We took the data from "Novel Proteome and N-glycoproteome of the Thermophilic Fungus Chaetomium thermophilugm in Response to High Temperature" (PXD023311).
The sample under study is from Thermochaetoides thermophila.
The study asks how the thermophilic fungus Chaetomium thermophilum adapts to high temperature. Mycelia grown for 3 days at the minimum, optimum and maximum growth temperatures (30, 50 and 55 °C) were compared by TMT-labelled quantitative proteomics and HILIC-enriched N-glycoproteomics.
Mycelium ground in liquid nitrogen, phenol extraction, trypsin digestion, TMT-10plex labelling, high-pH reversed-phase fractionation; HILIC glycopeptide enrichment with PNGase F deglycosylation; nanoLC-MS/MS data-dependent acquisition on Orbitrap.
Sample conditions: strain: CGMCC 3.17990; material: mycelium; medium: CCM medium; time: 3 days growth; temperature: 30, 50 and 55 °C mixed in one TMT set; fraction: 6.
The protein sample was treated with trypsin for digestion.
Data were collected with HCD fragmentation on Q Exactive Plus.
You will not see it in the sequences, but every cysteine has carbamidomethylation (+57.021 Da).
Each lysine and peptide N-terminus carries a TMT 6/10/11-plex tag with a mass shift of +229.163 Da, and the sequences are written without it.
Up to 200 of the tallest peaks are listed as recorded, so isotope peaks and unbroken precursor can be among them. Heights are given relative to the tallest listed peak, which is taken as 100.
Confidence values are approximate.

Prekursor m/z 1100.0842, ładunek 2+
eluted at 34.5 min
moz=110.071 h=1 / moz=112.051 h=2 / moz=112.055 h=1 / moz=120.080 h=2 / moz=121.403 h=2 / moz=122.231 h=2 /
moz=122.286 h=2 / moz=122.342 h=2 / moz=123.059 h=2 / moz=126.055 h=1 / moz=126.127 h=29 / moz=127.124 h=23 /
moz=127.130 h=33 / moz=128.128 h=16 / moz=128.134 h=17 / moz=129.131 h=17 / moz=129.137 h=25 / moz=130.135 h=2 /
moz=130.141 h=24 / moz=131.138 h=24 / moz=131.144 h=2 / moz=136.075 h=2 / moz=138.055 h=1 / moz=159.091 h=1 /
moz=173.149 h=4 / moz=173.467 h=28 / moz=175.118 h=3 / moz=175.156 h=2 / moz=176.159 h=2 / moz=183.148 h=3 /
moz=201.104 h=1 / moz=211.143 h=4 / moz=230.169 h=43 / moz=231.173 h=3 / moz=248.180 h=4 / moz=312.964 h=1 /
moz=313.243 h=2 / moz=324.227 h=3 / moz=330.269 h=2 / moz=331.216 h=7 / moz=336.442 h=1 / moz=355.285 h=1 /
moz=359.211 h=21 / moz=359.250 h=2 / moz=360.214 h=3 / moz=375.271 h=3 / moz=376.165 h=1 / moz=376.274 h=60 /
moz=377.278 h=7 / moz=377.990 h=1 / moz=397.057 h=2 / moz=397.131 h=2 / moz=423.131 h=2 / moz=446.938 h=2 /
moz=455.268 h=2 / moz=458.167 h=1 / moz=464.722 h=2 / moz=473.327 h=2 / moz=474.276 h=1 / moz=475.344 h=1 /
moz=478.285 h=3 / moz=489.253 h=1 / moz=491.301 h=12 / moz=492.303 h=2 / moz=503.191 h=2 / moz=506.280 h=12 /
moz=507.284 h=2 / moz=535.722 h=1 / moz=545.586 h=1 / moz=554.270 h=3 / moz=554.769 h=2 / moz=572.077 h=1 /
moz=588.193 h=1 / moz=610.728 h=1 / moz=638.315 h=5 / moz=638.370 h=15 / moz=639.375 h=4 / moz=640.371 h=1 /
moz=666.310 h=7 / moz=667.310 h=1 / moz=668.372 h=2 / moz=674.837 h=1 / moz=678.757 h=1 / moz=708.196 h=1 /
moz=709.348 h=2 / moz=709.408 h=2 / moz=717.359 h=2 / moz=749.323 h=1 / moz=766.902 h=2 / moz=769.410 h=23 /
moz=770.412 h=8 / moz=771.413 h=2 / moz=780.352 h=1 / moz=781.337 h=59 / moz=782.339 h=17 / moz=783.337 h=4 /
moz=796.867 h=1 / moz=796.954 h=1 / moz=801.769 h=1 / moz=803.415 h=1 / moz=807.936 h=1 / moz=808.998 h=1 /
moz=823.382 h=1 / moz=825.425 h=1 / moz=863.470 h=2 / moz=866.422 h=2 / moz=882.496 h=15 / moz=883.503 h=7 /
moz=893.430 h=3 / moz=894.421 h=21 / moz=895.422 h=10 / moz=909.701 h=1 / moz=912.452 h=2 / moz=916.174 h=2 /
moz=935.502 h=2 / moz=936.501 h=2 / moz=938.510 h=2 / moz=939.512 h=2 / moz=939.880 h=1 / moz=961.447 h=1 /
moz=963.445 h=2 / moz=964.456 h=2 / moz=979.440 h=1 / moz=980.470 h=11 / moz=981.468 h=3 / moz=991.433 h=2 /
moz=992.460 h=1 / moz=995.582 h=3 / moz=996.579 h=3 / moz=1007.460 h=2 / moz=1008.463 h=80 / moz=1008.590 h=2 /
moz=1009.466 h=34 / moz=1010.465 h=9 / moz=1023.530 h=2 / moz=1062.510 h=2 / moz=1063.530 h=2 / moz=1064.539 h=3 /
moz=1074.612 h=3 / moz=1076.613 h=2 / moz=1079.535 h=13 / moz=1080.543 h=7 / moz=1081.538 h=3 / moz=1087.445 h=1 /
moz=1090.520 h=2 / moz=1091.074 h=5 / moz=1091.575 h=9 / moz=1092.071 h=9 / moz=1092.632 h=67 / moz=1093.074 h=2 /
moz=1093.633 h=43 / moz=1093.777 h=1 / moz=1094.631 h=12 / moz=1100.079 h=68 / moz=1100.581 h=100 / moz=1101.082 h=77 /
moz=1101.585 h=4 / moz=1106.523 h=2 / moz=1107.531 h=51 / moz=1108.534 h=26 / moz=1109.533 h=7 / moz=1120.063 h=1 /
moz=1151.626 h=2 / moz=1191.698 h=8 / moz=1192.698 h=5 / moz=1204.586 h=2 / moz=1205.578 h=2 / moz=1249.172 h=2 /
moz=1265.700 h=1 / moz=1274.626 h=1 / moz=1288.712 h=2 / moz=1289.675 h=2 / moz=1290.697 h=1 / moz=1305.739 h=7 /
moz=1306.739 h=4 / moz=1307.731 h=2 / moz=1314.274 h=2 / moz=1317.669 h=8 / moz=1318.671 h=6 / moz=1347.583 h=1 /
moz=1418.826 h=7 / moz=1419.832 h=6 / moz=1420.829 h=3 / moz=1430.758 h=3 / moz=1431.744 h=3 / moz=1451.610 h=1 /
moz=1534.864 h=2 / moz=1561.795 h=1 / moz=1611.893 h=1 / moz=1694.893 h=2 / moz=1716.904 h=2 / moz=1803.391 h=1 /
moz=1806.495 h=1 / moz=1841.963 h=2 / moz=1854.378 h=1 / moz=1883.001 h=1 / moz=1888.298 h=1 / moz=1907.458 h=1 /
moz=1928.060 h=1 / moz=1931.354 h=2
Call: EFCDLNVPIIMFDK (99%)
Formula: C95[13C]8H161N19[15N]2O27S2
Explained intensity: 86%
Cleavages seen: 13 of 13
From protein: Cytidine deaminase (CTHT_0057810, G0SCN0)
Protein positions: 141-154
Species: Chaetomium thermophilum
Measured neutral mass: 2198.154 Da
Order not fixed by the main ion series: none
Ions assigned: precursor++ isotope (1100.581) | b6 (1008.463) | precursor++ 2nd isotope (1101.082) | precursor++ (1100.079) | y7 (1092.632) | y1 (376.274) | b4 (781.337) | b7 (1107.531) | whole tag (230.169) | y7 isotope (1093.633) | b6 isotope (1009.466) | reporter ion (127.130) | reporter ion (126.127) | b7 isotope (1108.534) | reporter ion (129.137) | reporter ion (130.141) | reporter ion (131.138) | y4 (769.410) | reporter ion (127.124) | b1 (359.211) | b5 (894.421) | b4 isotope (782.339) | reporter ion (128.134) | reporter ion (129.131) | reporter ion (128.128) | y3 (638.370) | y5 (882.496) | a7 (1079.535) | b2 (506.280) | y2 (491.301) | y7 2nd isotope (1094.631) | a6 (980.470) | b5 isotope (895.422) | precursor-NH3++ isotope (1092.071) | precursor-NH3++ (1091.575) | b6 2nd isotope (1010.465) | b9 (1317.669) | y4 isotope (770.412) | y8 (1191.698) | y10 (1418.826) | b3 (666.310) | b7 2nd isotope (1109.533) | y9 (1305.739) | a7 isotope (1080.543) | a1 (331.216) | y1 isotope (377.278) | y5 isotope (883.503) | b9 isotope (1318.671) | y10 isotope (1419.832) | a3 (638.315) | precursor-H2O++ (1091.074) | y8 isotope (1192.698) | precursor++ 3rd isotope (1101.585) | y9 isotope (1306.739) | internal PI (211.143) | y3 isotope (639.375) | b4 2nd isotope (783.337) | b10 (1430.758) | a6 isotope (981.468) | internal PII (324.227) | whole tag isotope (231.173) | b1 isotope (360.214) | a2 (478.285) | y6 isotope (996.579) | y10 2nd isotope (1420.829) | y7-H2O (1074.612) | y6 (995.582) | internal PI-CO (183.148) | a7 2nd isotope (1081.538) | reporter ion (130.135) | a5 (866.422) | y2 isotope (492.303) | internal PIIMFD (717.359) | imm F (120.080) | b2 isotope (507.284) | b8 (1204.586) | reporter ion (131.144) | y4 2nd isotope (771.413) | internal CDLN (503.191) | internal FCD (423.131) | y9-NH3 (1288.712) | b6-NH3 (991.433) | internal PIIM (455.268) | y9 2nd isotope (1307.731) | y1-NH3 (359.250) | a9 (1289.675) | b3 isotope (667.310) | b11 (1561.795) | y2-NH3 (474.276)